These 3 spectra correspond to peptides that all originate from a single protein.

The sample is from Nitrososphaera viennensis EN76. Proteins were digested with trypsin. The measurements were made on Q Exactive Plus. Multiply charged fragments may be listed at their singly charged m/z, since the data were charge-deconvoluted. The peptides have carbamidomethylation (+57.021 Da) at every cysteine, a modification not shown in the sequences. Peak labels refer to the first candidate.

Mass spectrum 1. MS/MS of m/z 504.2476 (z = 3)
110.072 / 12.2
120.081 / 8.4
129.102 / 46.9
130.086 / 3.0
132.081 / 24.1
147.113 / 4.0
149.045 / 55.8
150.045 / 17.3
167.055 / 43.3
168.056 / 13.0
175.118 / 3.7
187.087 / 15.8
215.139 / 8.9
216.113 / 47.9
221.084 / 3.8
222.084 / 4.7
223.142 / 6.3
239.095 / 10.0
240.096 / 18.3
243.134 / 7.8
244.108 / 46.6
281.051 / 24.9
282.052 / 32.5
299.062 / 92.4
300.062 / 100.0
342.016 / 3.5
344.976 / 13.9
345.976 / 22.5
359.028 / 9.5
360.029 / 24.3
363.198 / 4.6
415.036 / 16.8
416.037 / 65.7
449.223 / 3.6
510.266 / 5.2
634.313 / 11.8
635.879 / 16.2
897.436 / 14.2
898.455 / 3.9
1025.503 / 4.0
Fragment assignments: 175.118: y1+ | 363.198: y3+ | 510.266: y4+ | 897.436: y8+ | 449.223: y8++ | 1025.503: y9+ | 634.313: y11++ | 244.108: b2+ | 216.113: a2+ | 120.081: Imm-F
Possible identities: {"GWLEQGSDKFSTR": "99%"}

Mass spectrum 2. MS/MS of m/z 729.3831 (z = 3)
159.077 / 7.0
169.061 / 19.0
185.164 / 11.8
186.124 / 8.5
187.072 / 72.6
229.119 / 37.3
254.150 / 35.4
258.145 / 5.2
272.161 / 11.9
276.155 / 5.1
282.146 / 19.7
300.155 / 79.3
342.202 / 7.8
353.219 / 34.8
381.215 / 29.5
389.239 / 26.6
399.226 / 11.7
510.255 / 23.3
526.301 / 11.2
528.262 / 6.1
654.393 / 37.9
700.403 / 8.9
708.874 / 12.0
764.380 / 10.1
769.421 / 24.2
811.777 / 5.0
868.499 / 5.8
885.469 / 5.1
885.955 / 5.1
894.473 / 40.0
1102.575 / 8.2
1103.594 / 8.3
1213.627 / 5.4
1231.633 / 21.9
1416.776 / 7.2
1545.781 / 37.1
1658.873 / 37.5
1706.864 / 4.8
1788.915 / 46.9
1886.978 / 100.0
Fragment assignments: 276.155: y2+ | 389.239: y3+ | 526.301: y4+ | 654.393: y5+ | 769.421: y6+ | 868.499: y7+ | 1102.575: y9+ | 1231.633: y10+ | 1416.776: y12+ | 708.874: y12++ | 1545.781: y13+ | 1658.873: y14+ | 894.473: y15++ | 1886.978: y16+ | 187.072: b2+ | 300.155: b3+ | 399.226: b4+ | 528.262: b5+ | 258.145: y2-H2O+ | 1213.627: y10-H2O+ | 764.380: y13-H2O++ | 885.469: y15-H2O++ | 885.955: y15-NH3++ | 169.061: b2-H2O+ | 282.146: b3-H2O+ | 381.215: b4-H2O+ | 510.255: b5-H2O+ | 159.077: a2+ | 272.161: a3+ | 186.124: internal GK | 229.119: internal VE | 342.202: internal IVE
Possible identities: {"EGIVELEGKESFVDKHLEK": "99%"}

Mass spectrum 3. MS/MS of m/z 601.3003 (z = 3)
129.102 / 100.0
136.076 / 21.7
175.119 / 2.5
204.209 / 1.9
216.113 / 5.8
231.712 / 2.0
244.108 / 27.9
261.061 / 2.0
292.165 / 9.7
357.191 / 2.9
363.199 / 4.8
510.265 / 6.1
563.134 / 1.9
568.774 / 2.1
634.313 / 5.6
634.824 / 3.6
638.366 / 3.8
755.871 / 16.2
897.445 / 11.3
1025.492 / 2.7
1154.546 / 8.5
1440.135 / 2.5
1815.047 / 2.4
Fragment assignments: 175.119: y1+ | 363.199: y3+ | 510.265: y4+ | 638.366: y5+ | 897.445: y8+ | 1025.492: y9+ | 1154.546: y10+ | 634.313: y11++ | 755.871: y13++ | 292.165: b2+ | 568.774: y10-H2O++ | 357.191: internal GWL | 136.076: Imm-Y
Possible identities: {"YKGWLEQGSDKFSTR": "99%"}

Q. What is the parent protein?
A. Uncharacterized protein (NVIE_004690, A0A060HH37).

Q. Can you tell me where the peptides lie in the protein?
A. EGIVELEGKESFVDKHLEK (24-42), YKGWLEQGSDKFSTR (192-206), GWLEQGSDKFSTR (194-206).

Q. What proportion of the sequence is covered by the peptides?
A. 34/226 residues (15%).